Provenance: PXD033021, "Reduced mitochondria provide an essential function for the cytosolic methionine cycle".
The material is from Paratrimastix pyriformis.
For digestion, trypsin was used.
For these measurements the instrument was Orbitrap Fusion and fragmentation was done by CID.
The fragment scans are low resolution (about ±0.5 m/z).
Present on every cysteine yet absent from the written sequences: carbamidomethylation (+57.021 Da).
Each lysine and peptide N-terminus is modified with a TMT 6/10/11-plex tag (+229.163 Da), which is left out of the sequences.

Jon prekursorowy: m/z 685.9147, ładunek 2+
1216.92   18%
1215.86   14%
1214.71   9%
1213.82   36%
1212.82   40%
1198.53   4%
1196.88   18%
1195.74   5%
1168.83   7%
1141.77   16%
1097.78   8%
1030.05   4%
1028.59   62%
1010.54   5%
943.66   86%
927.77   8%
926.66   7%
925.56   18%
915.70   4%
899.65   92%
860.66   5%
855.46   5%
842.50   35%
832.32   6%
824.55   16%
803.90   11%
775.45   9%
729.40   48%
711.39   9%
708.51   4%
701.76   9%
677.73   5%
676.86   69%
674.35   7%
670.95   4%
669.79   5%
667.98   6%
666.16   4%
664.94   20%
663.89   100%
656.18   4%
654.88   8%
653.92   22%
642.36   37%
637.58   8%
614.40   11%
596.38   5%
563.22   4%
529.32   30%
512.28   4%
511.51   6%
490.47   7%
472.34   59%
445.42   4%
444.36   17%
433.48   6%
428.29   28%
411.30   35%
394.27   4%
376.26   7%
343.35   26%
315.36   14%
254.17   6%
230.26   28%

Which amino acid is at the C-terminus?
Arginine, i.e. R.

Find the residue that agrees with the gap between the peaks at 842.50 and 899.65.
The residue matching the gap of 57.15 is glycine (G), residue mass 57.02.

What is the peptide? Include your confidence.
LEGLSLTPGVR
Reliability: 0.99
Other contenders: none in contention

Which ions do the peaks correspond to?
a1 = 315.36, b1 = 343.35, y4-NH3 = 411.30, y4 = 428.29, a2 = 444.36, b2 = 472.34, y5 or b3 = 529.32, a4 = 614.40, y6 = 642.36, prec-H2O++ = 676.86, b5-H2O or y7-H2O = 711.39, y7 = 729.40, b6-H2O or y8-H2O = 824.55, y8 = 842.50, y9 = 899.65, b7-H2O = 925.56, b7-H2O M+1 = 926.66, b7 = 943.66, y10-H2O = 1010.54, y10 = 1028.59, b9 = 1097.78